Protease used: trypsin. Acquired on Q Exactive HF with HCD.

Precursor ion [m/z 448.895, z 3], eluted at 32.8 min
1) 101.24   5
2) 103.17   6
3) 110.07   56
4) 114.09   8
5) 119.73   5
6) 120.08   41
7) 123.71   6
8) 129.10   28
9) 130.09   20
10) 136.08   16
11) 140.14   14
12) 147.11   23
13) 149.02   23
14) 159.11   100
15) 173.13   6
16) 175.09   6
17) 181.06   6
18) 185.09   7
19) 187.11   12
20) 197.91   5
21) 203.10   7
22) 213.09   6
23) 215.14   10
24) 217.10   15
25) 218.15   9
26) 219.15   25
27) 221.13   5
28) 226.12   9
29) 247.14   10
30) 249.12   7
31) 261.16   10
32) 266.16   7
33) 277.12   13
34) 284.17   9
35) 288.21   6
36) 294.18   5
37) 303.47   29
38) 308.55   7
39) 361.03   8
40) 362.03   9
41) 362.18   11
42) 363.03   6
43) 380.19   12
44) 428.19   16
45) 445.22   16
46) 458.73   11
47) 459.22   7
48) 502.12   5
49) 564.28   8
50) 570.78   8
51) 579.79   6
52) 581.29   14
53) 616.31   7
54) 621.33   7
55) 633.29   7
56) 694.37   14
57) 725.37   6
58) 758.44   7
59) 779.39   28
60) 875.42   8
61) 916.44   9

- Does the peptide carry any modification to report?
  None.

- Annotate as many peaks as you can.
  147.11 y1, 284.17 y2, 616.31 y5, 779.39 y6, 916.44 y7, 458.73 y7++, 579.79 y9++, 187.11 b2, 129.10 y1-H2O, 130.09 y1-NH3, 266.16 y2-H2O, 570.78 y9-H2O++, 159.11 a2, 362.18 internal-ELH-H2O, 380.19 internal-ELH, 110.07 immonium H, 120.08 immonium F, 136.08 immonium Y

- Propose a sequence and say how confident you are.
  SVELHYNAFHK, very strong